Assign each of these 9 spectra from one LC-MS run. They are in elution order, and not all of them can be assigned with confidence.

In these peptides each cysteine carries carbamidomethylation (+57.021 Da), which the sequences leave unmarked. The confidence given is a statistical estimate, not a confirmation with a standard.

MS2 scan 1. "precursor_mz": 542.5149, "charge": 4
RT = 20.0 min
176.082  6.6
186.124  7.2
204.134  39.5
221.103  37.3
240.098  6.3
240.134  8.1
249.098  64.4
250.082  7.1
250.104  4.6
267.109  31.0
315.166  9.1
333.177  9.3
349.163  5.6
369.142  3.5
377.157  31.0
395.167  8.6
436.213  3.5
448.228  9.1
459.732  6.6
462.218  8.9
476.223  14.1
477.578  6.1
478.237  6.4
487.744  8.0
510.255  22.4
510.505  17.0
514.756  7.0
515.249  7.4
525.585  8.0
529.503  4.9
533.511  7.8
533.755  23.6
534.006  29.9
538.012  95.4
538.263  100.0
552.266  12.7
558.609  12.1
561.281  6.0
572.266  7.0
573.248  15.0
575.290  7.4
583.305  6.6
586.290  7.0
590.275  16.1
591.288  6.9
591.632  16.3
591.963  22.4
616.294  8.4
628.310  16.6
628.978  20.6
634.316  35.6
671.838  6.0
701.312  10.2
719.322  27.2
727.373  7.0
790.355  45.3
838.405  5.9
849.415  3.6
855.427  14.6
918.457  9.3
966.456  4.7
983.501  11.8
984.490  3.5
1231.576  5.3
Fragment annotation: 204.134 (y2 +GK), 333.177 (y3 +E), 462.218 (y4 +E), 590.275 (y5 +Q), 719.322 (y6 +E), 790.355 (y7 +A), 918.457 (y8 +K), 459.732 (y8^2), 525.585 (y13^3), 558.609 (y14^3 +V), 591.632 (y15^3 +V), 634.316 (y16^3 +Q), 510.255 (y17^4 +H), 267.109 (b2 +EH), 395.167 (b3 +Q), 186.124 (y2-H2O), 315.166 (y3-H2O), 572.266 (y5-H2O), 573.248 (y5-NH3), 701.312 (y6-H2O), 514.756 (y9-H2O^2), 515.249 (y9-NH3^2), 249.098 (b2-H2O), 377.157 (b3-H2O), 476.223 (b4-H2O), 575.290 (b5-H2O), 487.744 (b8-H2O^2), 552.266 (b9-H2O^2), 1231.576 (b10-H2O), 616.294 (b10-H2O^2), 538.012 (precursor-H2O^4), 538.263 (precursor-NH3^4), 510.505 (y17^4 13C), 591.963 (y15^3 13C)
Best candidate: EHQVVRNEEQKAEQEEGK
Posterior probability: 99%
PTMs: none | Error: +0.2 ppm | Bond coverage: 12 of 17

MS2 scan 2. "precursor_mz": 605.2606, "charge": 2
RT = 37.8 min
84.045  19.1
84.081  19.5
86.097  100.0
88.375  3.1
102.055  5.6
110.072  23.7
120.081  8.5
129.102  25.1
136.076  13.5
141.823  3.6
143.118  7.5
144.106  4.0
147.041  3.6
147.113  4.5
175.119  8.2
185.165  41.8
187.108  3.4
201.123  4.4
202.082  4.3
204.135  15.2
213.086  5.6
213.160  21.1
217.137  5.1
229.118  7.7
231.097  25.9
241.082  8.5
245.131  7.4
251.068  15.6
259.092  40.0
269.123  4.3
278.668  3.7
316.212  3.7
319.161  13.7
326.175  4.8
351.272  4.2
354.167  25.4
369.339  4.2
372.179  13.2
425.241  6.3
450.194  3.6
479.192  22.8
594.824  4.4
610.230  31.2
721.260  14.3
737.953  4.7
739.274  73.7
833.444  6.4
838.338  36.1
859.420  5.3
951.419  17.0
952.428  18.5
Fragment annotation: 147.113 (y1 +K), 204.135 (y2 +G), 319.161 (y3 +N[+0.9840]), 479.192 (y4 +C), 610.230 (y5 +M), 739.274 (y6 +E), 838.338 (y7 +V), 951.419 (y8 +L), 259.092 (b2 +EE), 372.179 (b3 +L), 129.102 (y1-H2O), 187.108 (y2-NH3), 721.260 (y6-H2O), 241.082 (b2-H2O), 354.167 (b3-H2O), 102.055 (a1), 231.097 (a2), 185.165 (int(LV-CO)), 201.123 (int(VE-CO)), 213.160 (int(LV)), 229.118 (int(VE)), 84.045 (E-H2O immonium), 84.081 (K-NH3 immonium), 86.097 (L/I immonium), 952.428 (y8 13C)
Best candidate: EELVEMCN[+0.9840]GK
Posterior probability: 99%
PTMs: deamidation on N8 | Error: +1.1 ppm | Bond coverage: 8 of 9

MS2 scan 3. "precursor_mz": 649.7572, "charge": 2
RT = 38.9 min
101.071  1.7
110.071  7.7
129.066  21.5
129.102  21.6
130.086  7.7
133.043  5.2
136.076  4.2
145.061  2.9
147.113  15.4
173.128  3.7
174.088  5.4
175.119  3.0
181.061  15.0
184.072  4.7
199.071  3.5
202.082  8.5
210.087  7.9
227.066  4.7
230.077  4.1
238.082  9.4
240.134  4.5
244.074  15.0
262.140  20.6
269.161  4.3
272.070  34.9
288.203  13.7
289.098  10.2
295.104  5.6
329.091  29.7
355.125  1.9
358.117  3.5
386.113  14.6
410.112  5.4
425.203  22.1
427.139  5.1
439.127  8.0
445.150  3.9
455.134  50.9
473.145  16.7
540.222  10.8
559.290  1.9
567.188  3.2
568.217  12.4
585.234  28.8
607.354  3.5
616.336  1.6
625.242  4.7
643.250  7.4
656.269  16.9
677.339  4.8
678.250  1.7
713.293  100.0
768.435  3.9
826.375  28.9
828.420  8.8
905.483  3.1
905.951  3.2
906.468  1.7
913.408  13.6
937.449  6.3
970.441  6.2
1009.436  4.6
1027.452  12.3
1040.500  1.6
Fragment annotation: 147.113 (y1 +K), 262.140 (y2 +D), 425.203 (y3 +Y), 585.234 (y4 +C), 656.269 (y5 +A), 713.293 (y6 +G), 826.375 (y7 +L), 913.408 (y8 +S), 1027.452 (y10 +GG), 272.070 (b2 +[-17.0265]-QC), 329.091 (b3 +G), 386.113 (b4 +G), 473.145 (b5 +S), 643.250 (b7 +LG), 129.102 (y1-H2O), 130.086 (y1-NH3), 1009.436 (y10-H2O), 455.134 (b5-H2O), 568.217 (b6-H2O), 625.242 (b7-H2O), 244.074 (a2), 358.117 (a4), 445.150 (a5), 129.066 (int(GA)), 145.061 (int(GS)), 184.072 (int(GGS-H2O)), 202.082 (int(GGS)), 289.098 (int(GAC)), 439.127 (int(CYD)), 101.071 (Q immonium), 133.043 (C(cam) immonium), 136.076 (Y immonium)
Best candidate: [-17.0265]-QCGGSLGACYDK
Posterior probability: 90%
PTMs: cyclisation to pyroglutamate on the N-terminus | Error: -5.3 ppm | Bond coverage: 10 of 11

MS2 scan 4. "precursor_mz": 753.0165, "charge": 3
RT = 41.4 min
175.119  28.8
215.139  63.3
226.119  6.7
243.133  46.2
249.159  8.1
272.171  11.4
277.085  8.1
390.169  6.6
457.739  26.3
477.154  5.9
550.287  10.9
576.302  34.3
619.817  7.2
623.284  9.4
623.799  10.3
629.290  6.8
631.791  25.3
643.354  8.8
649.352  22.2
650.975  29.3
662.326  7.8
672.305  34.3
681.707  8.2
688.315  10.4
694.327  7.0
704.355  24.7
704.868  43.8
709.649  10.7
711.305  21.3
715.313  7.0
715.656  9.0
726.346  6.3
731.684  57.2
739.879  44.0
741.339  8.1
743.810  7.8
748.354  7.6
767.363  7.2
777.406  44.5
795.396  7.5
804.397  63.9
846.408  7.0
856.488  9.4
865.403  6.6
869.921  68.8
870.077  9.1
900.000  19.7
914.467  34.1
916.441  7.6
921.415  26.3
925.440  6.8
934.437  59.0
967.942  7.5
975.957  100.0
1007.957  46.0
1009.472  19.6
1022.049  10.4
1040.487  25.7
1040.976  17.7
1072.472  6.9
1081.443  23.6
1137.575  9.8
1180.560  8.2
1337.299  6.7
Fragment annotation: 175.119 (y1 +R), 550.287 (y4 +MLM), 649.352 (y5 +V), 777.406 (y6 +Q), 914.467 (y7 +H), 457.739 (y7^2), 1180.560 (y9 +HE), 704.355 (y11^2 +AR), 739.879 (y12^2 +A), 804.397 (y13^2 +E), 869.921 (y14^2 +M), 934.437 (y15^2 +E), 1007.957 (y16^2 +M[+15.9949]), 672.305 (y16^3), 1072.472 (y17^2 +E), 243.133 (b2 +LE), 390.169 (b3 +M[+15.9949]), 795.396 (y13-H2O^2), 925.440 (y15-H2O^2), 975.957 (y16-CH4SO^2), 967.942 (b16-NH3^2), 215.139 (a2), 731.684 (precursor-CH4SO^3), 277.085 (int(EM[+15.9949]))
Best candidate: LEM[+15.9949]EMEAARHEHQVMLMR
Posterior probability: 99%
PTMs: oxidation on M3 | Error: +0.2 ppm | Bond coverage: 13 of 17

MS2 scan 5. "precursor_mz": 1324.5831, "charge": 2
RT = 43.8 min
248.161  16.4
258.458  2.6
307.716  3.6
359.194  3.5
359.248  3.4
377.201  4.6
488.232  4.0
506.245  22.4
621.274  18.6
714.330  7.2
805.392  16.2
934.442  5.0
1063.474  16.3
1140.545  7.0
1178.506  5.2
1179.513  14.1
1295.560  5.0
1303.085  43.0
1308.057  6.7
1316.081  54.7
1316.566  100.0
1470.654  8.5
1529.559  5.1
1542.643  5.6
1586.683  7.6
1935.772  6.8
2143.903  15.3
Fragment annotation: 248.161 (y2 +TK), 377.201 (y3 +E), 506.245 (y4 +E), 621.274 (y5 +D), 805.392 (y7 +AL), 934.442 (y8 +E), 1063.474 (y9 +E), 1178.506 (y10 +D), 714.330 (b7), 1140.545 (b11), 1470.654 (b14 +TND), 359.194 (y3-H2O), 488.232 (y4-H2O), 1316.081 (precursor-NH3^2)
Best candidate: [+43.0058]-ASNGNARPETVTNDDEEALDEETK
Posterior probability: 90%
PTMs: carbamylation on the N-terminus | Error: +1.3 ppm | Bond coverage: 10 of 23

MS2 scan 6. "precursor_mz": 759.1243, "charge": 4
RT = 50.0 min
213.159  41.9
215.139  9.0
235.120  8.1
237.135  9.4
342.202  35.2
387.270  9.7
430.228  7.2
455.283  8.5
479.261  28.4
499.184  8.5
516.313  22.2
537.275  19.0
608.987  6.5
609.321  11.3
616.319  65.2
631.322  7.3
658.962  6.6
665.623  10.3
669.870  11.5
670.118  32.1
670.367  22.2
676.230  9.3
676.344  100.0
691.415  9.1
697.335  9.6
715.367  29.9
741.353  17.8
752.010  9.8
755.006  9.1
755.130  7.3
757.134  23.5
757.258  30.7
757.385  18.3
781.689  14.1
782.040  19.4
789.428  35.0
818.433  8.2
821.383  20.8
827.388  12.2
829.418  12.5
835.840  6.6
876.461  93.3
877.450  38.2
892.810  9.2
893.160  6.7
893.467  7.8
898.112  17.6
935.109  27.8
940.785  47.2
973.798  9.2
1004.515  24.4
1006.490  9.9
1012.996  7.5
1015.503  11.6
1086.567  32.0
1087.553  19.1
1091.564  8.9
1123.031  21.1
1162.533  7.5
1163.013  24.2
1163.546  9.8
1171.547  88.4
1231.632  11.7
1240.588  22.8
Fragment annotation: 387.270 (y3 +IVR), 516.313 (y4 +E), 676.344 (y5 +C), 789.428 (y6 +L), 876.461 (y7 +S), 1004.515 (y8 +Q), 1091.564 (y9 +S), 829.418 (y14^2), 781.689 (y20^3), 1240.588 (y21^2 +H), 827.388 (y21^3), 898.112 (y23^3 +IV), 213.159 (b2 +LV), 342.202 (b3 +E), 455.283 (b4 +I), 691.415 (b6 +VH), 631.322 (b11^2), 1123.031 (b20^2), 430.228 (y7-NH3^2), 537.275 (y9-H2O^2), 1163.013 (y20-H2O^2), 1006.490 (b18-H2O^2), 235.120 (int(HP)), 237.135 (int(VH)), 479.261 (int(EIVH))
Best candidate: LVEIVHPSQEEDRHSN[+0.9840]ASQSLCEIVR
Posterior probability: 55%
Also possible: LVEIVHPSQEEDRHSNASQSLCEIVR isolated at M+1 (confidence 30%); LVEIVHPSQ[+0.9840]EEDRHSNASQSLCEIVR (confidence 10%)

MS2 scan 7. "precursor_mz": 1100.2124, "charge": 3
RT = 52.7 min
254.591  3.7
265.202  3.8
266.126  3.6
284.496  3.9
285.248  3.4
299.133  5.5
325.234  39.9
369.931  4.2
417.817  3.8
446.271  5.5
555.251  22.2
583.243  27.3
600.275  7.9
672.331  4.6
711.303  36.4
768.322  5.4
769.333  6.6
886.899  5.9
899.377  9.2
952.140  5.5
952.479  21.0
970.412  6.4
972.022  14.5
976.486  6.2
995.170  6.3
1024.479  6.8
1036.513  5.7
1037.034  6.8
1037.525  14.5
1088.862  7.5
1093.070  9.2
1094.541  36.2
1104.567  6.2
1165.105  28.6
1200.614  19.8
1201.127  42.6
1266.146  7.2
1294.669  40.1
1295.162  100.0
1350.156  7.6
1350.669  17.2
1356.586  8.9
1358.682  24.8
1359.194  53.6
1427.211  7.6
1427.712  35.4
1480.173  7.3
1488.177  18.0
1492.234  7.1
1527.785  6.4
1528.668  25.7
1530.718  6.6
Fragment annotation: 446.271 (y4), 1104.567 (y10), 1527.785 (y14), 972.022 (y18^2), 1093.070 (y20^2 +LE), 1165.105 (y22^2 +GS), 1200.614 (y23^2 +A), 1266.146 (y24^2 +M), 1294.669 (y25^2 +G), 1358.682 (y26^2 +Q), 1427.211 (y27^2 +H), 583.243 (b5), 711.303 (b6 +Q), 768.322 (b7 +G), 899.377 (b8 +M), 970.412 (b9 +A), 1356.586 (b13), 672.331 (y6-NH3), 1350.156 (y26-NH3^2), 299.133 (b3-H2O), 555.251 (a5), 1094.541 (precursor-NH3^3), 1295.162 (y25^2 13C), 1350.669 (y26-NH3^2 13C), 1359.194 (y26^2 13C)
Best candidate: STQEHQGMAGSLEGTTRPNVLVSQTNELASR
Posterior probability: 90%
PTMs: none | Error: +4.4 ppm | Bond coverage: 11 of 30

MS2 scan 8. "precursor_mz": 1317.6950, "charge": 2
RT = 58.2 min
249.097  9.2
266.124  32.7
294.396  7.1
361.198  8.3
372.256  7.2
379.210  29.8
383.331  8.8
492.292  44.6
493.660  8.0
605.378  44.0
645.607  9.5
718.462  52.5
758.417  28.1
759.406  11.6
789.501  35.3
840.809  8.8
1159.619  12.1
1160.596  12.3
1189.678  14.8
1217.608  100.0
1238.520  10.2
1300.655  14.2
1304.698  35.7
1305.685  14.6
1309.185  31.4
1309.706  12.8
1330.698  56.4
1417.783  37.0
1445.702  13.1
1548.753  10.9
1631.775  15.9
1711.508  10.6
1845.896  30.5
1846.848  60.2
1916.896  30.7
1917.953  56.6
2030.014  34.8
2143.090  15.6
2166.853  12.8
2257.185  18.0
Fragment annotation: 758.417 (y7), 1217.608 (y12), 1330.698 (y13 +L), 1845.896 (y18), 2030.014 (y20 +LA), 2143.090 (y21 +L), 266.124 (b2 +HQ), 379.210 (b3 +I), 492.292 (b4 +L), 605.378 (b5 +L), 718.462 (b6 +L), 789.501 (b7 +A), 1189.678 (b11), 1304.698 (b12 +D), 1417.783 (b13 +L), 249.097 (b2-NH3), 361.198 (b3-H2O), 1309.185 (precursor-NH3^2)
Best candidate: HQILLLASQNADLPTSSSPSQGTLR
Posterior probability: 90%
PTMs: none | Error: -0.7 ppm | Bond coverage: 10 of 24

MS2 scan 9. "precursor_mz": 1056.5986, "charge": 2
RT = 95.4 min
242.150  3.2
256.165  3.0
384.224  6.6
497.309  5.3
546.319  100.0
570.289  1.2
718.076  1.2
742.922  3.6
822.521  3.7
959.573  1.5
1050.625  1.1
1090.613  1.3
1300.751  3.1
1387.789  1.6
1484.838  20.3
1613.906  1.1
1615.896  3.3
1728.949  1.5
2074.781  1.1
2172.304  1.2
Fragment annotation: 822.521 (y7), 959.573 (y8 +H), 1090.613 (y9 +M), 1300.751 (y11 +PI), 1387.789 (y12 +S), 1484.838 (y13 +P), 742.922 (y13^2), 1615.896 (y14 +M), 1728.949 (y15 +L), 256.165 (b2 +[+43.0058]-VI), 384.224 (b3 +Q), 497.309 (b4 +L), 1613.906 (b14)
Best candidate: [+43.0058]-VIQLMPSPIMHPLILNPR
Posterior probability: 99%
PTMs: carbamylation on the N-terminus | Error: +3.7 ppm | Bond coverage: 10 of 17

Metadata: This sample is of Homo sapiens origin. Sample conditions: strain: U2OS; treatment: untreated; time: 0 h; extract: His10-SUMO-2 conjugate purification (denaturing). Proteins were subjected to digestion with trypsin. Fragmented using HCD.